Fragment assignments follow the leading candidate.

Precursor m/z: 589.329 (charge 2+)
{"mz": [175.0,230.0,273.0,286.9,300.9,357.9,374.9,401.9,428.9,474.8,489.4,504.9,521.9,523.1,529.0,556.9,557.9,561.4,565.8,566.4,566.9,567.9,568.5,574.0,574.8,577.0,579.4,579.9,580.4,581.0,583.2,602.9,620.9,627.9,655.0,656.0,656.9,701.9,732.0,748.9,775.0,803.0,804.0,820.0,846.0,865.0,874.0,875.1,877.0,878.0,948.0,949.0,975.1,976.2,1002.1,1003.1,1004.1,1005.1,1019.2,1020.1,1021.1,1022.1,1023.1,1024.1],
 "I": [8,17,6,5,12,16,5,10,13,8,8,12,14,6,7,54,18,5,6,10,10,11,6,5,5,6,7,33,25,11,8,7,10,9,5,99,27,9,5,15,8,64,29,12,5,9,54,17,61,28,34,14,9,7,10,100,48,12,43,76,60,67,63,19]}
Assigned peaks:
| m/z | ion |
|---|---|
| 521.9 | y4 |
| 620.9 | y5 |
| 748.9 | y6 |
| 820.0 | y7 |
| 877.0 | y8 |
| 300.9 | b1 |
| 357.9 | b2 |
| 428.9 | b3 |
| 556.9 | b4 |
| 656.0 | b5 |
| 803.0 | b6 |
| 874.0 | b7 |
| 1003.1 | b8 |
| 504.9 | y4-NH3 |
| 602.9 | y5-H2O |
| 732.0 | y6-NH3 |
| 529.0 | a4 |
| 775.0 | a6 |
| 846.0 | a7 |
| 579.9 | precursor-H2O²⁺ |
| 523.1 | y4 isotope |
| 557.9 | b4 isotope |
| 656.9 | b5 isotope |
| 804.0 | b6 isotope |
| 875.1 | b7 isotope |
| 878.0 | y8 isotope |
| 1004.1 | b8 isotope |
Proposed peptide: [TMT6plex]-AGAQVFAER - confident
Modifications: a TMT 6/10/11-plex tag on the N-terminus
Molecular formula: C49[13C]4H85N14[15N]O15
Monoisotopic mass: 1176.6454 Da
Intensity explained: 55%
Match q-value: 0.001
Source protein: Meteorin (METRN, Q9UJH8)
Location: 90-98
Precursor neutral mass: 1176.643 Da
Termini: one end was not made by the enzyme

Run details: The sample under study is from Homo sapiens. Capsules decellularized, lysed in SDS, S-trap trypsin digestion, TMT 11-plex labeling, pH 9 reversed-phase step elution by ACN percentage, then low-pH C18 nanoLC on Orbitrap Fusion with MS3 reporter detection. Sample conditions: material: lens capsule; fraction: 21% acetonitrile elution step. Proteolytic enzyme: trypsin. The spectra come from Orbitrap Fusion, and fragmentation was by CID. The fragment scans are low resolution (about ±0.5 m/z).